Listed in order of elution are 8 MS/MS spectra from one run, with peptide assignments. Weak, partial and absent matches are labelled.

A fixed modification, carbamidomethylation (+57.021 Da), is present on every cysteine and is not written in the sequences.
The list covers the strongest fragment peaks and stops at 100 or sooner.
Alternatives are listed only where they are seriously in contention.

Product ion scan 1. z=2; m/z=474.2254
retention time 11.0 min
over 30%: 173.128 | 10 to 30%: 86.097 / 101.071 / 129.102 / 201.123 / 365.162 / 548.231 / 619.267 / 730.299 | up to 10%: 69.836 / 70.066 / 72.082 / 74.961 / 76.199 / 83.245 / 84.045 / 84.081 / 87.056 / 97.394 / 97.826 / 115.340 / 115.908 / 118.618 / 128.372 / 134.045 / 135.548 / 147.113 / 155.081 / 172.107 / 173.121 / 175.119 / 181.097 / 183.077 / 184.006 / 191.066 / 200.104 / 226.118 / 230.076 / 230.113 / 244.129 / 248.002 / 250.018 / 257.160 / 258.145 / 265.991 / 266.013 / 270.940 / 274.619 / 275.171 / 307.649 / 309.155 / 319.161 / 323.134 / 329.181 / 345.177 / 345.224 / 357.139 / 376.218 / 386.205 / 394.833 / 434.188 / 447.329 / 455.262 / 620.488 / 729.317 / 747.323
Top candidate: SIQANDKGD (confidence 99%)
Elemental formula: C37H62N12O17
Explained intensity: 65%
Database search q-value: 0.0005
From protein: ADF-H domain-containing protein (PLOB_00042993, A0ABN8N3I1)
Residues the ladder does not order: S1-I2
Fragment ions: 134.045: y1; 191.066: y2; 319.161: y3; 434.188: y4; 548.231: y5; 274.619: y5²⁺; 619.267: y6; 747.323: y7; 201.123: b2; 329.181: b3; 729.317: y7-H2O; 730.299: y7-NH3; 365.162: y7-H2O²⁺; 173.128: a2; 172.107: internal QA-CO; 200.104: internal QA; 230.076: internal ND; 244.129: internal DK; 84.045: imm(Q-NH3); 84.081: imm(K-NH3); 86.097: imm(L/I); 87.056: imm(N); 101.071: imm(Q)

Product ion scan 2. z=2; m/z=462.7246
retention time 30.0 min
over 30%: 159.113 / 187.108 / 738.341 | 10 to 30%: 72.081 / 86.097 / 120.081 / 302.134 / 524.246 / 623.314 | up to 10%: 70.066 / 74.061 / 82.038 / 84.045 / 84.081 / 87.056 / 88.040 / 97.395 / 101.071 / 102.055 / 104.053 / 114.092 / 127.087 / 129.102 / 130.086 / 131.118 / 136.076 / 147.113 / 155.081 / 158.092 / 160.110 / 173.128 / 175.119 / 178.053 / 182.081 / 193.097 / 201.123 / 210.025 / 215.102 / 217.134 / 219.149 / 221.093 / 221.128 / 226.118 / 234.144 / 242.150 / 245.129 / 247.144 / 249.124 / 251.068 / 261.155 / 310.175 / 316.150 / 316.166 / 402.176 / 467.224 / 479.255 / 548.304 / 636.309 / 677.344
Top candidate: SVDVGYER (confidence 98%)
Elemental formula: C39H61N11O15
Explained intensity: 66%
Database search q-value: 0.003
From protein: Actin-related protein 3 (PLOB_00027204, A0ABN8NSC4)
Residues the ladder does not order: S1-V2, Y6-E7
Fragment ions: 175.119: y1; 467.224: y3; 524.246: y4; 623.314: y5; 738.341: y6; 187.108: b2; 302.134: b3; 158.092: y1-NH3; 159.113: a2; 193.097: internal GY-CO; 215.102: internal VD; 221.093: internal GY; 72.081: imm(V); 84.045: imm(E-H2O); 88.040: imm(D); 102.055: imm(E); 136.076: imm(Y)

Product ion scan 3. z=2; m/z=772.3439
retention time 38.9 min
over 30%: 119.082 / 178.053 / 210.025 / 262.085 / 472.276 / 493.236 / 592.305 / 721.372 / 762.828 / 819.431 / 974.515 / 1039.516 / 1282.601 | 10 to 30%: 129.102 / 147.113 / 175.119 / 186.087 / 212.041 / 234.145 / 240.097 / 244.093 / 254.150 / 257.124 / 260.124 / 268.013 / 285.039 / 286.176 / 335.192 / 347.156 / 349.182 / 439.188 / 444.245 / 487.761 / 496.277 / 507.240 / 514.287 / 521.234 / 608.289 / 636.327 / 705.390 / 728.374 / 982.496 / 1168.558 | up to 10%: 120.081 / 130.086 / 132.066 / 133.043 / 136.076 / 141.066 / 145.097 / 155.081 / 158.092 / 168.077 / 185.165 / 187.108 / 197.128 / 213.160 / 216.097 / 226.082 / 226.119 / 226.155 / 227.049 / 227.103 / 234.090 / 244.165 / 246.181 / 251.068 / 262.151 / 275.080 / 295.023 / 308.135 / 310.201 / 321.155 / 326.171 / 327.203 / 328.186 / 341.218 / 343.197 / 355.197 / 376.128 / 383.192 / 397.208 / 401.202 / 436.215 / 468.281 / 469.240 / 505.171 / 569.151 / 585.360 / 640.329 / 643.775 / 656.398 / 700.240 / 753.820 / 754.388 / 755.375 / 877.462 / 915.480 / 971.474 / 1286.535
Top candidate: TCNEGYNLVGSSSR (confidence 99%)
Elemental formula: C61H98N20O25S
Explained intensity: 27%
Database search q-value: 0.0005
From protein: Sushi, von Willebrand factor type A, EGF and pentraxin domain-containing protein 1-like (PLOB_00021381, A0ABN8NLK2)
Residues the ladder does not order: T1-C2
Fragment ions: 175.119: y1; 262.151: y2; 349.182: y3; 436.215: y4; 493.236: y5; 592.305: y6; 705.390: y7; 819.431: y8; 982.496: y9; 1039.516: y10; 1168.558: y11; 1282.601: y12; 262.085: b2; 376.128: b3; 505.171: b4; 158.092: y1-NH3; 234.090: a2; 327.203: internal NLV; 133.043: imm(C(cam)); 136.076: imm(Y)

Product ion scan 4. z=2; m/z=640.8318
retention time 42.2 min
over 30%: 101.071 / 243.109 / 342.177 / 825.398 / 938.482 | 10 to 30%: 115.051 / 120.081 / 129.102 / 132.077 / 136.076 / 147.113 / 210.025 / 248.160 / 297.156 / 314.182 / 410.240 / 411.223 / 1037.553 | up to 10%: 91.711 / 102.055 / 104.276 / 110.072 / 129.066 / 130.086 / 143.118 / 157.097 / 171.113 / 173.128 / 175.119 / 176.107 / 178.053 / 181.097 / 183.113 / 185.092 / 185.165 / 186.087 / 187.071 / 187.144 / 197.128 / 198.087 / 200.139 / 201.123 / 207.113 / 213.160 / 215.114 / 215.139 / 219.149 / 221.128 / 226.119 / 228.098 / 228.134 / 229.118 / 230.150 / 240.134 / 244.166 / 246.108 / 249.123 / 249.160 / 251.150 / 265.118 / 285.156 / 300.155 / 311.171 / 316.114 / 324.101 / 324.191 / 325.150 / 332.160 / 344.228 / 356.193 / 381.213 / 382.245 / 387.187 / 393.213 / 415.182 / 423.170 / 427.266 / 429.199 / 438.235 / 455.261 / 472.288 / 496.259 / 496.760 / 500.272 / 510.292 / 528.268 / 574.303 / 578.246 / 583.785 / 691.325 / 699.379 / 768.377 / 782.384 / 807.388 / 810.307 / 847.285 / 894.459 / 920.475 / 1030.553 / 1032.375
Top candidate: GGQVLGEEVYTK via the M+1 peak (confidence 99%)
Elemental formula: C56H90N14O20
Explained intensity: 69%
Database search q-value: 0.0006
From protein: Spermatogenesis-associated protein 20-like TRX domain-containing protein (PLOB_00010203, A0ABN8QT33)
Residues the ladder does not order: none
Fragment ions: 147.113: y1; 248.160: y2; 411.223: y3; 510.292: y4; 768.377: y6; 825.398: y7; 938.482: y8; 1037.553: y9; 115.051: b2; 243.109: b3; 342.177: b4; 455.261: b5; 129.102: y1-H2O; 130.086: y1-NH3; 230.150: y2-H2O; 393.213: y3-H2O; 807.388: y7-H2O; 920.475: y8-H2O; 574.303: y10-H2O²⁺; 325.150: b4-NH3; 438.235: b5-NH3; 215.114: a3; 314.182: a4; 427.266: a5; 143.118: internal LG-CO; 171.113: internal LG; 185.165: internal VL-CO; 186.087: internal GQ; 187.071: internal GE; 200.139: internal QV-CO; 201.123: internal EV-CO; 213.160: internal VL; 228.134: internal QV; 229.118: internal EV; 265.118: internal YT; 285.156: internal GQV; 300.155: internal LGE; 316.114: internal GEE; 415.182: internal GEEV; 429.199: internal LGEE; 101.071: imm(Q); 102.055: imm(E); 136.076: imm(Y)

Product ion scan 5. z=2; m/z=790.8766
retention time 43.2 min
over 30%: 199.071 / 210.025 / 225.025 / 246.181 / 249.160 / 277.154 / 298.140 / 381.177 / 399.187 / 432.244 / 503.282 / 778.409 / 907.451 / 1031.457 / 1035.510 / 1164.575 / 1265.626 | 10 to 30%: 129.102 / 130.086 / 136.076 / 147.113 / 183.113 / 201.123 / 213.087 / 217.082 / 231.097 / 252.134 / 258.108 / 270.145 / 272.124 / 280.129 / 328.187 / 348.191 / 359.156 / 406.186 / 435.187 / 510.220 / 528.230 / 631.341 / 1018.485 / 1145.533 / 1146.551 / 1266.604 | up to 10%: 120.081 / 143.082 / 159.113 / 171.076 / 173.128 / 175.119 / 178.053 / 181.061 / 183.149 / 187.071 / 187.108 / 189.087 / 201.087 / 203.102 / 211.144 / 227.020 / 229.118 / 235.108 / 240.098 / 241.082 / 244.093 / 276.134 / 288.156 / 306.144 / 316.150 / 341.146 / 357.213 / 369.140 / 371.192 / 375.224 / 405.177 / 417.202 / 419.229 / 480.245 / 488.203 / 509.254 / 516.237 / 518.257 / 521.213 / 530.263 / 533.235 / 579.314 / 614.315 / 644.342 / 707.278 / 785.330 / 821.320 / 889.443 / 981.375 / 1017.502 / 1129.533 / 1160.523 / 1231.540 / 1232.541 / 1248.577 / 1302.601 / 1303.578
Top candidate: IYAAEPLNADDCAR via the M+2 peak (confidence 85%)
Elemental formula: C66H103N19O24S
Explained intensity: 15%
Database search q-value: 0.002
From protein: L-serine ammonia-lyase (PLOB_00047511, A0ABN8PWS8)
Residues the ladder does not order: I1-Y2, P6-L7, A9-D10, C12-A13
Fragment ions: 175.119: y1; 406.186: y3; 521.213: y4; 707.278: y6; 821.320: y7; 1031.457: y9; 516.237: y9²⁺; 1231.540: y11; 277.154: b2; 348.191: b3; 419.229: b4; 530.263: b5-H2O; 249.160: a2; 136.076: imm(Y); 1232.541: y11 isotope

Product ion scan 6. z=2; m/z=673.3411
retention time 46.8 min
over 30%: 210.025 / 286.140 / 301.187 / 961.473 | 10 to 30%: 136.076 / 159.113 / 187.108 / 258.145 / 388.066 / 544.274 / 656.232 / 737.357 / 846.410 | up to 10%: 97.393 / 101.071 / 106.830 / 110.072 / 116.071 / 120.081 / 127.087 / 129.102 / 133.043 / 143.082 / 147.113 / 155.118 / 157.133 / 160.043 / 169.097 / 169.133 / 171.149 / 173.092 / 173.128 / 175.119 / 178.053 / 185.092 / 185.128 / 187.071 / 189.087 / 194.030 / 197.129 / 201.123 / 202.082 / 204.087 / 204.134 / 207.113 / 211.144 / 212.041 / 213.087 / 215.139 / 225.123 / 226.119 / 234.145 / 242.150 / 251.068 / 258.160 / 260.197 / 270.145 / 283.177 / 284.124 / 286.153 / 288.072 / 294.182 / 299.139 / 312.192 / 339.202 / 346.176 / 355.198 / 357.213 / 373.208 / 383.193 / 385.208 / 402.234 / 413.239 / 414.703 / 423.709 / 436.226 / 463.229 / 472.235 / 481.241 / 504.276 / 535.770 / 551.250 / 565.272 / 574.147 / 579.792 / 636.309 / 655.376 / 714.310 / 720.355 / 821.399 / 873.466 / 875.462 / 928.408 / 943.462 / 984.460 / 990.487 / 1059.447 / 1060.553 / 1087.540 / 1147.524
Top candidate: SVAPDLYDHLSK via the M+1 peak (confidence 45%)
Fragment ions: 147.113: y1; 234.145: y2; 875.462: y7; 990.487: y8; 1087.540: y9; 544.274: y9²⁺; 579.792: y10²⁺; 187.108: b2; 258.145: b3; 355.198: b4; 129.102: y1-H2O; 169.097: b2-H2O; 159.113: a2; 110.072: imm(H); 136.076: imm(Y)

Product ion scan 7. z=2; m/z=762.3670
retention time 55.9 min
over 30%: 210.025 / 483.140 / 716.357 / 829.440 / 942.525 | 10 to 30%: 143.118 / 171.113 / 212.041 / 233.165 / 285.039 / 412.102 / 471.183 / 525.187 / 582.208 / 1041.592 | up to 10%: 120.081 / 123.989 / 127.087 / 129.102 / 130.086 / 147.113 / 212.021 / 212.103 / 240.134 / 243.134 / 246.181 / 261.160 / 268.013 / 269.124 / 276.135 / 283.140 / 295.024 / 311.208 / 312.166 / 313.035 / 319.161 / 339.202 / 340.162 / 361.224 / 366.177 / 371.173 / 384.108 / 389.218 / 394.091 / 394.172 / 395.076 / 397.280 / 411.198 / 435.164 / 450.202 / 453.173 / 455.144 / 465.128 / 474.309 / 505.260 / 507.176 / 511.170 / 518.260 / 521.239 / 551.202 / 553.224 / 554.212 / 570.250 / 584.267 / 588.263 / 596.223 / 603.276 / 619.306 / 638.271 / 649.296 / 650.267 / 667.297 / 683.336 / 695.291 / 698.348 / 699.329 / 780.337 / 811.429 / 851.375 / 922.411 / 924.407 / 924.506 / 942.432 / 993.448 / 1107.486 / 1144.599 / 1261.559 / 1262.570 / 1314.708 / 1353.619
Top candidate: FIGPNAAAMQAMGDK via the M+2 peak (confidence 90%)
Elemental formula: C65H104N18O20S2
Explained intensity: 13%
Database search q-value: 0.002
From protein: propionyl-CoA carboxylase (PLOB_00015632, A0ABN8R784)
Residues the ladder does not order: F1-I2, G3-P4, G13-D14
Fragment ions: 147.113: y1; 319.161: y3; 450.202: y4; 521.239: y5; 649.296: y6; 780.337: y7; 851.375: y8; 922.411: y9; 993.448: y10; 1107.486: y11; 1261.559: y13; 261.160: b2; 129.102: y1-H2O; 130.086: y1-NH3; 233.165: a2; 120.081: imm(F); 1262.570: y13 isotope

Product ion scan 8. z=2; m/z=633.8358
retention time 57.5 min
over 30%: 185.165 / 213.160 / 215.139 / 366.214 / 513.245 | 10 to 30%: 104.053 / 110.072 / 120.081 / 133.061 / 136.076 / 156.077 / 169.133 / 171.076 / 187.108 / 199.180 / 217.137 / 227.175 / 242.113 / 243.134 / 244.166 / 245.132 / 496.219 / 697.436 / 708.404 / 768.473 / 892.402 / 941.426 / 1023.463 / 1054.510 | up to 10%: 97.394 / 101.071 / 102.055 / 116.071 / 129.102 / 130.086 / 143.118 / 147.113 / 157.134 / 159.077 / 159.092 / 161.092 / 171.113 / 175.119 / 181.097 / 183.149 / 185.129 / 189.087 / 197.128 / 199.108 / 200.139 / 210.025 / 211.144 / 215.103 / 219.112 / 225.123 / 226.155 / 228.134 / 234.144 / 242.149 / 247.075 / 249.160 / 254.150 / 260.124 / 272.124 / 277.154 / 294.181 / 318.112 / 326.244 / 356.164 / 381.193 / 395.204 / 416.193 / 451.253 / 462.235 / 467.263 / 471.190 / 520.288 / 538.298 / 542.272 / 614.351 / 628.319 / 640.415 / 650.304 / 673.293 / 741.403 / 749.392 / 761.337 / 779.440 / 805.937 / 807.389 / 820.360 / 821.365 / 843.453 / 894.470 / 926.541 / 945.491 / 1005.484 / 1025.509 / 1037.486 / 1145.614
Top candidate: VIIYQHPPWN (confidence 99%)
Elemental formula: C62H87N15O14
Explained intensity: 35%
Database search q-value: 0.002
From protein: Failed axon connections protein (PLOB_00025530, A0ABN8NQE3)
Residues the ladder does not order: V1-I2, Y4-Q5, P8-W9
Fragment ions: 133.061: y1; 416.193: y3; 513.245: y4; 650.304: y5; 941.426: y7; 1054.510: y8; 213.160: b2; 326.244: b3; 496.219: y4-NH3; 761.337: y6-NH3; 1037.486: y8-NH3; 185.165: a2; 381.193: internal PPW; 542.272: internal IYQH; 101.071: imm(Q); 110.072: imm(H); 136.076: imm(Y); 159.092: imm(W)

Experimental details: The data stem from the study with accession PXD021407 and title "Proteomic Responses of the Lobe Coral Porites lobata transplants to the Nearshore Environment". In terms of species, the sample is from Porites lobata. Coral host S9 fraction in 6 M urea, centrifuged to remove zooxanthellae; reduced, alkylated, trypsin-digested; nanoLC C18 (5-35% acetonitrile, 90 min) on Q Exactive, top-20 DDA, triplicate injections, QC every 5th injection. The sample: material: coral fragment; extract: host S9 post-mitochondrial protein fraction, tryptic digest. enzyme=trypsin. The mass spectrometer used was Q Exactive, with HCD as the fragmentation method.